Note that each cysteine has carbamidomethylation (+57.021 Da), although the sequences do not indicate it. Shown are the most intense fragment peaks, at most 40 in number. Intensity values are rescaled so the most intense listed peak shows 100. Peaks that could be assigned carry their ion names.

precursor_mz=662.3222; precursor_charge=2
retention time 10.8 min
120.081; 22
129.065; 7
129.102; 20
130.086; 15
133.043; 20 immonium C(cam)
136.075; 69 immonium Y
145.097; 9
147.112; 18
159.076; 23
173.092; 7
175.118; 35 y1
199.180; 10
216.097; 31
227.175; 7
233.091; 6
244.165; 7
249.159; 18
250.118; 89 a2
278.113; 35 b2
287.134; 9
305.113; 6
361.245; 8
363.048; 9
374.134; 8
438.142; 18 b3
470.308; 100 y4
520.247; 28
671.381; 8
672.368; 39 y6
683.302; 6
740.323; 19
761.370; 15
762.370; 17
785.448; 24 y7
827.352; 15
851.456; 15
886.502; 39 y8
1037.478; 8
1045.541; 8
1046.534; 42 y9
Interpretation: NYCTISN[+0.9840]PVVR - 0.98
Formula: C56H90N16O19S; Precursor error: +0.7 ppm; Cleavages seen: 6 of 10; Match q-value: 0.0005; Protein: Major vault protein alpha (mvpA, P34118); Organism: Dictyostelium discoideum; Order not shown by the fragments: N1-Y2, S6-N7, P8-V10

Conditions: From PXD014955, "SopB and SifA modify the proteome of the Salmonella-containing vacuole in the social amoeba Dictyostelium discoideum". The study's record names Dictyostelium discoideum and Salmonella enterica subsp. enterica serovar Typhimurium str. 14028S. The study asks how the Salmonella Typhimurium effectors SopB and SifA remodel the Salmonella-containing vacuole in the amoeba Dictyostelium discoideum. Fractions enriched in the vacuoles were isolated from amoebae infected with wild-type, sopB or sifA bacteria and analysed by gel-fractionated shotgun proteomics. Sample details: fraction: gel slice 4. Protease for the digest: trypsin. Acquired on Q Exactive with HCD.